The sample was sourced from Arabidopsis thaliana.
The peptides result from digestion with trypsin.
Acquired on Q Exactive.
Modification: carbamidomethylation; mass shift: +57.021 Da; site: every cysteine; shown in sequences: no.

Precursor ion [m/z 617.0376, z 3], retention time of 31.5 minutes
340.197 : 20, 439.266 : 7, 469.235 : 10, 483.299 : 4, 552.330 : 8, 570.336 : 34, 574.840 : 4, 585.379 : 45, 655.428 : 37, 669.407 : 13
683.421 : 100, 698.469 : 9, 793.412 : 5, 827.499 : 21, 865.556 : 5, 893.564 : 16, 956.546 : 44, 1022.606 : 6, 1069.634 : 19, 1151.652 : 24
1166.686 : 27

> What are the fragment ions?
- 585.379: y5
- 698.469: y6 +L
- 827.499: y7 +E
- 956.546: y8 +E
- 1069.634: y9 +L
- 1166.686: y10 +P
- 483.299: b4
- 570.336: b5 +S
- 683.421: b6 +I
- 893.564: b8 +PL
- 1022.606: b9 +E
- 1151.652: b10 +E
- 574.840: y10-H2O++
- 552.330: b5-H2O
- 655.428: a6
- 439.266: PNKV internal
- 469.235: PLEE internal

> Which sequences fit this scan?
- NRVISIPLEELPNKVK (confidence 0.99)

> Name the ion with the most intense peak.
The peak at m/z 683.421 comes from b6, that is, the first 6 residues (NRVISI), charge 1+.